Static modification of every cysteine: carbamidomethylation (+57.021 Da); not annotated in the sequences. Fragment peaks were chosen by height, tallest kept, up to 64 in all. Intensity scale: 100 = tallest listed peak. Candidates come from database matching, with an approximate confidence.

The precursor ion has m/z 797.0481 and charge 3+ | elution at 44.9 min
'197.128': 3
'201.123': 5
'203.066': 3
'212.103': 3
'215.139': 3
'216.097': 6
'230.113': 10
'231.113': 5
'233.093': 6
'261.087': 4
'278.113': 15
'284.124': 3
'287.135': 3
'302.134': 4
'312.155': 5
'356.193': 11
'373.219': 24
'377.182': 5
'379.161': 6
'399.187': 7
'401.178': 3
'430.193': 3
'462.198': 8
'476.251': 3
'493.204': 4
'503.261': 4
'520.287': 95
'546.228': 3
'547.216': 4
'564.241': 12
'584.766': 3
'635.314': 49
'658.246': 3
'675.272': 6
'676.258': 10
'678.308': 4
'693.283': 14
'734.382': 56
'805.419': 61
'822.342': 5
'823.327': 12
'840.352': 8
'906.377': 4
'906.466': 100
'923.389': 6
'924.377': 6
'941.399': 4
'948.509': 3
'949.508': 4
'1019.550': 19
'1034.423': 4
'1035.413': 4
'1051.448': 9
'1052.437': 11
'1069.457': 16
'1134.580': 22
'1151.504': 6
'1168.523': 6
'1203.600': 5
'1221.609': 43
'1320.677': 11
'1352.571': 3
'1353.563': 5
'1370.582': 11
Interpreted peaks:
  197.128 int(IT-H2O)
  203.066 int(SD)
  212.103 int(TQ-H2O)
  215.139 int(IT)
  216.097 int(NT)
  230.113 int(TQ)
  261.087 b2-NH3
  278.113 b2
  284.124 int(VSD-H2O)
  287.135 int(TNA)
  302.134 int(VSD)
  356.193 y3-NH3
  373.219 y3
  377.182 int(FTQ)
  379.161 b3
  401.178 int(NTNA)
  430.193 int(QVSD)
  462.198 int(NAEF)
  476.251 int(FTQV)
  493.204 b4
  503.261 y4-NH3
  520.287 y4
  546.228 b5-H2O
  547.216 b5-NH3
  564.241 b5
  635.314 y5
  675.272 b6-H2O
  676.258 b6-NH3
  693.283 b6
  734.382 y6
  805.419 y7
  822.342 b7-H2O
  823.327 b7-NH3
  840.352 b7
  906.466 y8
  923.389 b8-H2O
  924.377 b8-NH3
  941.399 b8
  1019.550 y9
  1051.448 b9-H2O
  1052.437 b9-NH3
  1069.457 b9
  1134.580 y10
  1151.504 b10-NH3
  1168.523 b10
  1203.600 y11-H2O
  1221.609 y11
  1320.677 y12
  1352.571 b12-H2O
  1353.563 b12-NH3
  1370.582 b12
Candidate peptides:
#1 YNTNAEFTQVSDITAVDFPTR (99%)
Modifications: none
Elemental formula: C105H157N27O37
Precursor error: -0.4 ppm
Share of listed intensity explained: 93%
Bond coverage: 17 of 20
Organism: Chaetomium thermophilum
Neutral mass: 2388.122 Da
Residues whose order the peaks leave open: Y1-N2, P19-R21

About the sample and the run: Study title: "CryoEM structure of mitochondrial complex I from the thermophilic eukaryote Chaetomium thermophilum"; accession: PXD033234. The sample analysed here came from Thermochaetoides thermophila. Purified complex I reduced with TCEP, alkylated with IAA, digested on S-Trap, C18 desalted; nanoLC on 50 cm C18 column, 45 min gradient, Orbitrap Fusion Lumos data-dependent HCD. The enzyme used for digestion was trypsin. Fragmentation was carried out by HCD, with Orbitrap Fusion Lumos as the instrument.